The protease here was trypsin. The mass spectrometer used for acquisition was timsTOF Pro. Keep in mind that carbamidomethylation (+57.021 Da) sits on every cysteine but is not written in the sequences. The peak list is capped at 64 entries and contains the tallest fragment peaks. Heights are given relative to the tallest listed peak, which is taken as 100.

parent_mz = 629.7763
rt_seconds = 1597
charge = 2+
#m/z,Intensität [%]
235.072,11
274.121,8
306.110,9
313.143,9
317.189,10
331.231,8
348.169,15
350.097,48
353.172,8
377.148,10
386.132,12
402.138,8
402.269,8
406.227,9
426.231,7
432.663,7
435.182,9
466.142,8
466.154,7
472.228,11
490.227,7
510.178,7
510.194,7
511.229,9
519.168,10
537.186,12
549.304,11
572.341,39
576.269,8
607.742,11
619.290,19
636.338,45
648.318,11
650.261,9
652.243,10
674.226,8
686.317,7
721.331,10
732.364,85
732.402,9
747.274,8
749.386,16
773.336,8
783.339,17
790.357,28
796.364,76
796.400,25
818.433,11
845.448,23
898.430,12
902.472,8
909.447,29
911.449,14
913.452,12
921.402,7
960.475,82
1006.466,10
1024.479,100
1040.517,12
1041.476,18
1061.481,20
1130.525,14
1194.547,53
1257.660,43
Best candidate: SM[Oxidation]DLCSM[Oxidation]AALK
Match confidence: secure
Mass error: -1.8 ppm
Bond coverage: 7 of 10
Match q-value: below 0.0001
From protein: Complement component 6, duplicate 2 (LOC116034818, A0A8D0DE00)
Position in protein: 940-950
Measured neutral mass: 1257.538 Da
Residues whose order the peaks leave open: S1-M2, A9-K11
Matched peaks: 235.072 (b2), 306.110 (internal SM[Oxidation]A), 331.231 (y3), 350.097 (b3), 377.148 (internal SM[Oxidation]AA), 402.269 (y4), 466.142 (internal CSM[Oxidation]A), 549.304 (y5), 572.341 (y6-CH4SO), 636.338 (y6), 732.364 (y7-CH4SO), 796.364 (y7), 845.448 (y8-CH4SO), 909.447 (y8), 960.475 (y9-CH4SO), 1006.466 (y9-H2O), 1024.479 (y9)